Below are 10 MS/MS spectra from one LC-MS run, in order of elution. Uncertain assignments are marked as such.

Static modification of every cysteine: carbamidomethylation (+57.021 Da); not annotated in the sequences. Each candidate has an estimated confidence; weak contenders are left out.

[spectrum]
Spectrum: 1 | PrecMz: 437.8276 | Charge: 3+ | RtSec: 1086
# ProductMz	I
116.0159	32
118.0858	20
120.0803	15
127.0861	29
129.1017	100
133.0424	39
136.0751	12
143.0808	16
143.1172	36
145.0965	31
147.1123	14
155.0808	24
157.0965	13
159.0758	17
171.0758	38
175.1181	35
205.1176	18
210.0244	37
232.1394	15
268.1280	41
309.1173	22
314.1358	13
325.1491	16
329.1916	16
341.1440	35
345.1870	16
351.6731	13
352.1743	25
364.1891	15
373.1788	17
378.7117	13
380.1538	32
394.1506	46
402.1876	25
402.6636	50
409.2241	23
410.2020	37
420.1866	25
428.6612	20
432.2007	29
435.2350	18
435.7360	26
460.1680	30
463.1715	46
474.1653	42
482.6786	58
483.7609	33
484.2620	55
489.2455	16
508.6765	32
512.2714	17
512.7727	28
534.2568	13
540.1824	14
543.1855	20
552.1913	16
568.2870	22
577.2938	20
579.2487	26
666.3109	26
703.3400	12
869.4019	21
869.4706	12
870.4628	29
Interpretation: HRM(+15.99)DACCCSV (prob. 0.65)
Explained peaks: y1 = 118.0858, y2 = 205.1176, b5++ = 314.1358, b6++ = 394.1506, b7++ = 474.1653, imm(C(cam)) = 133.0424

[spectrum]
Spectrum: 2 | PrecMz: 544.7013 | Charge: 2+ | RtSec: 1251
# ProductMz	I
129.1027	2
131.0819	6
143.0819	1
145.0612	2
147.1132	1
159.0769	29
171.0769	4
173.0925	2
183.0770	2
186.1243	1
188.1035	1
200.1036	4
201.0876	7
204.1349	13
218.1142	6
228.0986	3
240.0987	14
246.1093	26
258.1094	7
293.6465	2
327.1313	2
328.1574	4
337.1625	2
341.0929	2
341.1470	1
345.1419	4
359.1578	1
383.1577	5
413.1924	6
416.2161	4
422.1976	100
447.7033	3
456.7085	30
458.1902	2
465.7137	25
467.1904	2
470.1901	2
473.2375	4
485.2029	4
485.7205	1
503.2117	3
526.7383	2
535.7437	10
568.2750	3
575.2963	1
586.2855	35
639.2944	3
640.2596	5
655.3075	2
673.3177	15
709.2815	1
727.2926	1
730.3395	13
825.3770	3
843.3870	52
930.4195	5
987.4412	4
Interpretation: no confident match

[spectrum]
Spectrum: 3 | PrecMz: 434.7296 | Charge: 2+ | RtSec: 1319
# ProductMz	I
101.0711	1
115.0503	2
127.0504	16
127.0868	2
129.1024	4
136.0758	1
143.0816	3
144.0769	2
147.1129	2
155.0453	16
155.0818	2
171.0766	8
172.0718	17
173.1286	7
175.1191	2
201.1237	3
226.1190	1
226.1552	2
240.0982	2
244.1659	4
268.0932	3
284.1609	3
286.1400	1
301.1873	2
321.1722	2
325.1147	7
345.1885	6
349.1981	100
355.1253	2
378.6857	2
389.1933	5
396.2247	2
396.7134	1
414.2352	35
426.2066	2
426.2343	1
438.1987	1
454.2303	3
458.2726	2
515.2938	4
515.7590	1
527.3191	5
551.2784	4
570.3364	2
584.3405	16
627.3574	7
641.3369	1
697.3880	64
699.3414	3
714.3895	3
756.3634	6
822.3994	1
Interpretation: GNP(+15.99)GLP(+15.99)GPK (prob. 0.90)
Order not shown by the fragments: G1-N2
Explained peaks: y1 = 147.1129, y2 = 244.1659, y3 = 301.1873, y4 = 414.2352, y5 = 527.3191, y6 = 584.3405, y7 = 697.3880, y7++ = 349.1981, b2 = 172.0718, y1-H2O = 129.1024, y2-H2O = 226.1552, y3-NH3 = 284.1609, y4-H2O = 396.2247, b2-NH3 = 155.0453, b3-NH3 = 268.0932, b4-NH3 = 325.1147, b5-NH3 = 438.1987, a2 = 144.0769, int(GP-CO) = 127.0868, int(P(+15.99)G-CO) = 143.0816, int(GP) = 155.0818, int(P(+15.99)G) = 171.0766, int(P(+15.99)GLP(+15.99)G) = 454.2303

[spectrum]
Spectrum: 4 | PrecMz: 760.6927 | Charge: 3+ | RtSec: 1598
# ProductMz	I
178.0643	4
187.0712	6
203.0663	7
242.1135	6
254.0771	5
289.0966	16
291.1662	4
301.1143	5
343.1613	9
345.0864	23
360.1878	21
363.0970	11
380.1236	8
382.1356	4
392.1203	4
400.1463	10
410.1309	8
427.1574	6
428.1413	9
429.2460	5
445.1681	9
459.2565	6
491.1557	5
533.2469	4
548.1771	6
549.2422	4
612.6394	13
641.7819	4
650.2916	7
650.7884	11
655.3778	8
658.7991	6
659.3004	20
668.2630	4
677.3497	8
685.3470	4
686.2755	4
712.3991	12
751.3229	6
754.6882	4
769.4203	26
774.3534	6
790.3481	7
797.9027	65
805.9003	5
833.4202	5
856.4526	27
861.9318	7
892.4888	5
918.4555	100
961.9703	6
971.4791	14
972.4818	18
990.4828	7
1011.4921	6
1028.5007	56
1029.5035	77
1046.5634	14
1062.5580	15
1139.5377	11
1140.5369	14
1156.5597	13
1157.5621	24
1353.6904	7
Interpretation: GENGSP(+15.99)GAP(+15.99)GAPGHP(+15.99)GPP(+15.99)GPVGPAGK (prob. 0.15) / GENGSP(+15.99)GAP(+15.99)GAP(+15.99)GHPGPP(+15.99)GPVGPAGK (prob. 0.15)
Positional isomers that this scan does not fully resolve.
Explained peaks (first sequence): y5 = 429.2460, y10 = 892.4888, y12 = 1062.5580, y15 = 1353.6904, y15++ = 677.3497, y18++ = 797.9027, y19++ = 833.4202, y20++ = 861.9318, y21++ = 918.4555, y22++ = 961.9703, y23++ = 990.4828, b2 = 187.0712, b3 = 301.1143, b5 = 445.1681, b8 = 686.2755, b5-H2O = 427.1574, b5-NH3 = 428.1413, b8-H2O = 668.2630, precursor-H2O+++ = 754.6882, precursor++ = 1140.5369, int(P(+15.99)GA) = 242.1135, int(P(+15.99)GAPGH) = 533.2469

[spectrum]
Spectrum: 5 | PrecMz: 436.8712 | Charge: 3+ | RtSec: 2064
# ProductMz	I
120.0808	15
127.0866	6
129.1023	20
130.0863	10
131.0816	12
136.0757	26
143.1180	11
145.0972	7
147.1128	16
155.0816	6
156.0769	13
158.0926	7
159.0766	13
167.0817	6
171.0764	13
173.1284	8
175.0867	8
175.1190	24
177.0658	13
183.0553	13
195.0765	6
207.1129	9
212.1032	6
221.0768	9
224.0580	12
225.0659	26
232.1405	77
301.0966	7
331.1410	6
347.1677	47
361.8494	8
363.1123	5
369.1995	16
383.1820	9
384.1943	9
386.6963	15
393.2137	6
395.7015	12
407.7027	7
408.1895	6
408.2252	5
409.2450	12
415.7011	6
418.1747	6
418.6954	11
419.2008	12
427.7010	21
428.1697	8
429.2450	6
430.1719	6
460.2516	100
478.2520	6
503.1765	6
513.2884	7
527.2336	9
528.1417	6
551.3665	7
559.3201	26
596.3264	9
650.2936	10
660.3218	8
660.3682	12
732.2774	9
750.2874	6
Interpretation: GTCW(+15.99)QTVIDGR (prob. 0.75)
Explained peaks: y1 = 175.1190, y2 = 232.1405, y3 = 347.1677, y4 = 460.2516, y5 = 559.3201, y6 = 660.3682, b2 = 159.0766, b6 = 750.2874, y1-NH3 = 158.0926, b3-H2O = 301.0966, b6-H2O = 732.2774, a2 = 131.0816, int(W(+15.99)Q) = 331.1410, int(CW(+15.99)) = 363.1123

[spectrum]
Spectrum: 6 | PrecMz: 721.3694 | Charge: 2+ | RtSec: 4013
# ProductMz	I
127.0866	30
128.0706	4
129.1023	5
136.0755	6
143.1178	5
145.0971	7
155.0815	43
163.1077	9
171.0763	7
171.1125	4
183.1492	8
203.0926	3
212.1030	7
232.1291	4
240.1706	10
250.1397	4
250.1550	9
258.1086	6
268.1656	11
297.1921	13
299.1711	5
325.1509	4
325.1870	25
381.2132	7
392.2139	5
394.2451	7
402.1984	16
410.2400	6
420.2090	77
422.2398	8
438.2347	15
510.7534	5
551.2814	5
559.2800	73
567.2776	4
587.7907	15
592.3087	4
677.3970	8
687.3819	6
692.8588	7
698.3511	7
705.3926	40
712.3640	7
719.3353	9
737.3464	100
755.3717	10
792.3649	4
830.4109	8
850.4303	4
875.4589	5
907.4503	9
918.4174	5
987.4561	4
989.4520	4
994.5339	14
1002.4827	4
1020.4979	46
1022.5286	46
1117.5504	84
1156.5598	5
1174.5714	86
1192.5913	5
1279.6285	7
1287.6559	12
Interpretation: no reliable match

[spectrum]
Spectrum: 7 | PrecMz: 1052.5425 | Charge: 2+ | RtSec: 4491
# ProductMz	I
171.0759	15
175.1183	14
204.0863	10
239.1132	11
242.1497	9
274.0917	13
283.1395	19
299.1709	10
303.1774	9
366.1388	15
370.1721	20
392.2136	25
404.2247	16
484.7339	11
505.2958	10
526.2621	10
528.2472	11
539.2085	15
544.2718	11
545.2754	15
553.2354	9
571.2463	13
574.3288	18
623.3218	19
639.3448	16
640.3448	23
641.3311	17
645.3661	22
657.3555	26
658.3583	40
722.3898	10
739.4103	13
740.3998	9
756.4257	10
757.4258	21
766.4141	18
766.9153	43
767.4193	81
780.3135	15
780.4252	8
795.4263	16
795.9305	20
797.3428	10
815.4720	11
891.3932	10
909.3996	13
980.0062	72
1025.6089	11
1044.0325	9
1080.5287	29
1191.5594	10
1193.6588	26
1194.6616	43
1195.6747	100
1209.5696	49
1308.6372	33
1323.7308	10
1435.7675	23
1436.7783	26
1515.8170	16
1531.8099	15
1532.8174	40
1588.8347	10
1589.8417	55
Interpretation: GSP(+15.99)GAQGPP(+15.99)GAP(+15.99)GPLGIAGITGAR (prob. 0.35)
Explained peaks: y1 = 175.1183, y3 = 303.1774, y4 = 404.2247, y6 = 574.3288, y7 = 645.3661, y9 = 815.4720, y11 = 1025.6089, y13 = 1195.6747, y15 = 1323.7308, y16 = 1436.7783, y17++ = 767.4193, y18++ = 795.9305, b7 = 571.2463, b11 = 909.3996, y17-H2O = 1515.8170, b7-H2O = 553.2354, b11-H2O = 891.3932, precursor-NH3++ = 1044.0325, int(GIA) = 242.1497, int(QGP) = 283.1395, int(GIAG) = 299.1709, int(P(+15.99)GAQ) = 370.1721

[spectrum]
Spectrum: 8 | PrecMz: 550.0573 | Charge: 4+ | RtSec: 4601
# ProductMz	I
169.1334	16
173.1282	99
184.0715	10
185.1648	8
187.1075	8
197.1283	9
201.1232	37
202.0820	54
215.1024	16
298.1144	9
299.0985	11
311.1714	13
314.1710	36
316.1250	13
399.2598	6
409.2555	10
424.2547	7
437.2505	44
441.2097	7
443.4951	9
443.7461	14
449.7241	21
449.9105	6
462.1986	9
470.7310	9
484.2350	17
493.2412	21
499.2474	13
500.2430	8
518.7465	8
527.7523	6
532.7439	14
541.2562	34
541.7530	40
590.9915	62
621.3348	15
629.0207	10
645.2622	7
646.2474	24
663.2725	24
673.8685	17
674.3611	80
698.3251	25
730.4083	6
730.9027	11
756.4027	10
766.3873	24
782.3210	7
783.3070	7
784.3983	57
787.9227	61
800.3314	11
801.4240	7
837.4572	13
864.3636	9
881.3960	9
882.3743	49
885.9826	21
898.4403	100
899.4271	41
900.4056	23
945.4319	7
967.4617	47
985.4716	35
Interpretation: VDVIPVN(+0.98)LPGEHGQRLPISR (prob. 0.45) / VDVIPVNLPGEHGQ(+0.98)RLPISR (prob. 0.40)
Positional isomers that this scan does not fully resolve.
Explained peaks (first sequence): y12++ = 673.8685, y13++ = 730.4083, y14++ = 787.9227, y15++ = 837.4572, y16++ = 885.9826, y16+++ = 590.9915, b2 = 215.1024, b3 = 314.1710, a2 = 187.1075

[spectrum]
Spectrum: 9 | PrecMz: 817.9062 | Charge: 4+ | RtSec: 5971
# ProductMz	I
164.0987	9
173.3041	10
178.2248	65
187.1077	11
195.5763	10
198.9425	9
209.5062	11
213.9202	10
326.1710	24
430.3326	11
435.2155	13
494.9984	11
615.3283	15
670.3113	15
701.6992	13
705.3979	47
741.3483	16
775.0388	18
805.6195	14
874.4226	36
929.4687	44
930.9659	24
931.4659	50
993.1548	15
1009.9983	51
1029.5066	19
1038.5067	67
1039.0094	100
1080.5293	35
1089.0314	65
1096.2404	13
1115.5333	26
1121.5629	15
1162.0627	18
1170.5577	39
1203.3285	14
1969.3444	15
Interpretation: M(+15.99)KPLDGSALYTGSALDFVRN(+0.98)NLFTSSAGYR (prob. 0.50) / M(+15.99)KPLDGSALYTGSALDFVRNN(+0.98)LFTSSAGYR (prob. 0.20) / MKP(+15.99)LDGSALYTGSALDFVRN(+0.98)NLFTSSAGYR (prob. 0.20)
Positional isomers that this scan does not fully resolve.
Explained peaks (first sequence): y7 = 741.3483, y10 = 1115.5333, y15++ = 874.4226, y16++ = 930.9659, y18++ = 1009.9983, y19++ = 1038.5067, y20++ = 1089.0314, y21++ = 1170.5577, b9 = 929.4687, y19-H2O++ = 1029.5066, y20-NH3++ = 1080.5293, y21-NH3++ = 1162.0627, int(PLD) = 326.1710, y16++ isotope = 931.4659, y19++ isotope = 1039.0094

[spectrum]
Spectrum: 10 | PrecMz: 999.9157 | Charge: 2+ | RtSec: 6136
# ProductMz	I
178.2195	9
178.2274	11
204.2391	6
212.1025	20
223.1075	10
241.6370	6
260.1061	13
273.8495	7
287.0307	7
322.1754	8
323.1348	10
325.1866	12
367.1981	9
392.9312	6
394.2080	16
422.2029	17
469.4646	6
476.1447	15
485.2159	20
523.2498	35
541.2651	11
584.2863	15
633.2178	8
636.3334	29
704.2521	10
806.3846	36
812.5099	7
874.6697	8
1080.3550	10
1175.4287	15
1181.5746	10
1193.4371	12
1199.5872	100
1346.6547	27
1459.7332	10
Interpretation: ACEDIDECSLPNICVFG (prob. 0.90)
Order not shown by the fragments: A1-D4, I5-D6, E7-S9, P11-C14, F16-G17
Explained peaks: y2 = 223.1075, y3 = 322.1754, y7 = 806.3846, b4 = 476.1447, b6 = 704.2521, b9 = 1080.3550, b10 = 1193.4371, b10-H2O = 1175.4287, int(LPN) = 325.1866, int(PNIC) = 485.2159, int(PNICV) = 584.2863

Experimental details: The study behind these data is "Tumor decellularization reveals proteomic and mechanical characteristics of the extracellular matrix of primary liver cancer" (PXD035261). Organism(s): Homo sapiens. The study characterizes the extracellular matrix of primary liver cancers (hepatocellular carcinoma and cholangiocarcinoma) by decellularizing tumor and adjacent liver tissue and profiling the matrix proteome, alongside mechanical testing. Tumor and adjacent non-tumor matrix scaffolds from patients were analyzed by label-free proteomics, some with repeat injections. Enzyme: trypsin. Precursors were fragmented using HCD; instrument: Orbitrap Fusion Lumos.